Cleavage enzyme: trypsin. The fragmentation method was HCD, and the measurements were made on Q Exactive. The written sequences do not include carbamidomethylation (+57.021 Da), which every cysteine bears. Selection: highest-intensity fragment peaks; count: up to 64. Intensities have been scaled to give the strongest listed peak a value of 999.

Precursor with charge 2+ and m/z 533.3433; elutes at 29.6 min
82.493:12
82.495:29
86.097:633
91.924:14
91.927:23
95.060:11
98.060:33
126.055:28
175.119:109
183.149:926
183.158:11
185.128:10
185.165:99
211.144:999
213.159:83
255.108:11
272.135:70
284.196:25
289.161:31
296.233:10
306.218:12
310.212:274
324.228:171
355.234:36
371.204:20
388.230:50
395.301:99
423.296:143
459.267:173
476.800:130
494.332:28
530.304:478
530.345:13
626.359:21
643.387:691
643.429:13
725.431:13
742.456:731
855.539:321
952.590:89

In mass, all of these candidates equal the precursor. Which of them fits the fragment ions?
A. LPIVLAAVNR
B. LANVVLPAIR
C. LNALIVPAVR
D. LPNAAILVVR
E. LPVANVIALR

A = LPIVLAAVNR. How many b and y ions match? 13 for A, 4 for B, 3 for C, 5 for D and 6 for E.

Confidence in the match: confident
Fragment assignments:
y1	175.12
y2	289.16
y3	388.23
y4	459.27
y5	530.30
y6	643.39
y7	742.46
y8	855.54
y9	952.59
y9++	476.80
b2	211.14
b3	324.23
b4	423.30
y2-NH3	272.14
y3-NH3	371.20
y6-NH3	626.36
y7-NH3	725.43
b3-H2O	306.22
a2	183.15
a3	296.23
a4	395.30
internal-LA	185.13
internal-IV-CO	185.17
internal-IV	213.16
internal-VLA	284.20
internal-PIV	310.21
internal-VLAA	355.23
internal-PIVLA	494.33
L/I immonium	86.10